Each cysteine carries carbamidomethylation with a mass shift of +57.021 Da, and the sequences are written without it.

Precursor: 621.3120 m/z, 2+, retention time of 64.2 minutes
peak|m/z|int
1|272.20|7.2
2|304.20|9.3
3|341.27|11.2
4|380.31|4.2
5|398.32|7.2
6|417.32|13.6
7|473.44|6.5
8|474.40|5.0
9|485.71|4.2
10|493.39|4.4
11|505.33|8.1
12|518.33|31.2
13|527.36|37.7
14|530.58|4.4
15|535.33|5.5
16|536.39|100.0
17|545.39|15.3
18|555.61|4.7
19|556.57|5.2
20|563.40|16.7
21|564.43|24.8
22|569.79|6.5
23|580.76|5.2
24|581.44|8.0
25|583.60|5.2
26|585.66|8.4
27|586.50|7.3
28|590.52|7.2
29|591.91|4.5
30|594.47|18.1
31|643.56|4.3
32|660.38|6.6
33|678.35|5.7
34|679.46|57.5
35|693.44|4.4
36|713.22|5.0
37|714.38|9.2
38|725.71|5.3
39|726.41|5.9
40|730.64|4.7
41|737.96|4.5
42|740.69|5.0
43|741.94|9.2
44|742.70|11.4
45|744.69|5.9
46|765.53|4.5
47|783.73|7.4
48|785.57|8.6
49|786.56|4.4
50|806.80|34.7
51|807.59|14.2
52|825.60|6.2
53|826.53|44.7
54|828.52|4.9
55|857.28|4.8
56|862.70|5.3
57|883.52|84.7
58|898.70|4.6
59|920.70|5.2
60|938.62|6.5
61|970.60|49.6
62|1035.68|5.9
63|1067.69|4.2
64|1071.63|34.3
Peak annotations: 272.20 b3 | 304.20 y2 | 341.27 b4-H2O | 398.32 b5-H2O | 417.32 y3 | 536.39 y9++ | 545.39 b6-H2O | 563.40 b6 | 564.43 y4 | 660.38 b7-H2O | 678.35 b7 | 679.46 y5 | 825.60 b8 | 826.53 y6 | 883.52 y7 | 938.62 b9 | 970.60 y8 | 1067.69 b10 | 1071.63 y9
Candidate: GITSGFDFLER - 99%
Modifications: none
Intensity explained: 58%
Measured neutral mass: 1240.609 Da

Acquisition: The proteins underwent trypsin digestion. Fragment tolerance: 0.5 m/z.